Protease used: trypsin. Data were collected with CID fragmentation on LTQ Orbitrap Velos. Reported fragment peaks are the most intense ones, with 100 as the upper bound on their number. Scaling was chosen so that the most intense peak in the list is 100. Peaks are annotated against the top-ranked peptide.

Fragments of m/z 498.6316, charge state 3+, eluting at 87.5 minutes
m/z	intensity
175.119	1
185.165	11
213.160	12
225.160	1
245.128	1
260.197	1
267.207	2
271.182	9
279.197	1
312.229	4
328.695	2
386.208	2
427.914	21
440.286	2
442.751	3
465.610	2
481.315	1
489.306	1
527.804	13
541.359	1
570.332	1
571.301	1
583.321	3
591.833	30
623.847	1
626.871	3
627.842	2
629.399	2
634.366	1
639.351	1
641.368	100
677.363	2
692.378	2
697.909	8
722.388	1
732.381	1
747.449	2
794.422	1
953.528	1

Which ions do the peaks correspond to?
175.119 -> y1; 541.359 -> y4; 271.182 -> y4 2+; 328.695 -> y5 2+; 386.208 -> y6 2+; 442.751 -> y7 2+; 527.804 -> y9 2+; 591.833 -> y10 2+; 641.368 -> y11 2+; 427.914 -> y11 3+; 697.909 -> y12 2+; 465.610 -> y12 3+; 213.160 -> b2; 312.229 -> b3; 440.286 -> b4; 953.528 -> b9; 639.351 -> y5-NH3; 583.321 -> y10-NH3 2+; 185.165 -> a2; 747.449 -> p 2+

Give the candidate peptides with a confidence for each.
* VLVQAVLN(deam)DLRPR - 0.99